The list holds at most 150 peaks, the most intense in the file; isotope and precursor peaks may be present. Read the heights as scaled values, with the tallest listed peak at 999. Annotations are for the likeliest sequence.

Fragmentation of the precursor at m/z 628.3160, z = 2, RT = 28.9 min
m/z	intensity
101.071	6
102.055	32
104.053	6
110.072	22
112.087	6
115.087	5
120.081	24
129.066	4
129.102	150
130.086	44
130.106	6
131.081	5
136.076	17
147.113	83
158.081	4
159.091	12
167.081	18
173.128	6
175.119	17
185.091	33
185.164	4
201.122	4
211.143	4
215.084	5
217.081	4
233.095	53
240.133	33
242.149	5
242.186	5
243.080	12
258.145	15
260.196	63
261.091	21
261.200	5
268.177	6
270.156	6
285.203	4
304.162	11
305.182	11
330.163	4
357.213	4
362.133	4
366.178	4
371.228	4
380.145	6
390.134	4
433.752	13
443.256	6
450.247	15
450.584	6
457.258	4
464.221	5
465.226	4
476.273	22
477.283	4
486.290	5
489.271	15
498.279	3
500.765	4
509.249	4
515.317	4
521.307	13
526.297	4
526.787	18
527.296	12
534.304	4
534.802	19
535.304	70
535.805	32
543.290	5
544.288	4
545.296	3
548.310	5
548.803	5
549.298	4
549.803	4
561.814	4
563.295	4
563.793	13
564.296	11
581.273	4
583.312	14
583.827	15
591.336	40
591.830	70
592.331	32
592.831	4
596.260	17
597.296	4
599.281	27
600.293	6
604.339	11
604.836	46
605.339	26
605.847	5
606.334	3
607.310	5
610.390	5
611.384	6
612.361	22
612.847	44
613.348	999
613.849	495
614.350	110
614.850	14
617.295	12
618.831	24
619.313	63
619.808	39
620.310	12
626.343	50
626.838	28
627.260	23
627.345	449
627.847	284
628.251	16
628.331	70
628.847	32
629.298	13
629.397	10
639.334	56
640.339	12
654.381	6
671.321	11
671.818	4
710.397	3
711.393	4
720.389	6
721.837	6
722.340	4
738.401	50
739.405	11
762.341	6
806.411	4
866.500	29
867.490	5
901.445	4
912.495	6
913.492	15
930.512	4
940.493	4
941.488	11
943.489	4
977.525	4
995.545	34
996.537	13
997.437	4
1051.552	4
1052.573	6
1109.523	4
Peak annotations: 147.113 (y1 +K), 260.196 (y2 +L), 476.273 (y4 +SE), 639.334 (y5 +Y), 738.401 (y6 +V), 866.500 (y7 +K), 433.752 (y7++), 995.545 (y8 +E), 498.279 (y8++), 563.793 (y9++ +M), 261.091 (b2 +EM), 390.134 (b3 +E), 617.295 (b5 +KV), 1109.523 (b9), 129.102 (y1-H2O), 130.086 (y1-NH3), 242.186 (y2-H2O), 371.228 (y3-H2O), 720.389 (y6-H2O), 977.525 (y8-H2O), 489.271 (y8-H2O++), 243.080 (b2-H2O), 599.281 (b5-H2O), 762.341 (b6-H2O), 102.055 (a1), 233.095 (a2), 362.133 (a3), 619.313 (prec-H2O++), 330.163 (int SEL), 357.213 (int EKV), 380.145 (int YSE), 104.053 (imm. M), 136.076 (imm. Y), 130.106 (y1-H2O iso1), 261.200 (y2 iso1), 564.296 (y9++ iso1), 640.339 (y5 iso1), 739.405 (y6 iso1)
Interpretation: EMEKVYSELK
ID confidence: near certain
PTMs: none
Elemental formula: C55H90N12O19S
Calculated monoisotopic mass: 1254.6166 Da
Backbone bonds with an ion: 8 of 9
From protein: Tektin-2 (TEKT2, Q9UIF3)
Position in protein: 271-280
Organism: Homo sapiens

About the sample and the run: The specimen is from Homo sapiens. Recorded for this sample: material: ejaculated spermatozoa. Digestion protease: trypsin. Fragmentation: HCD.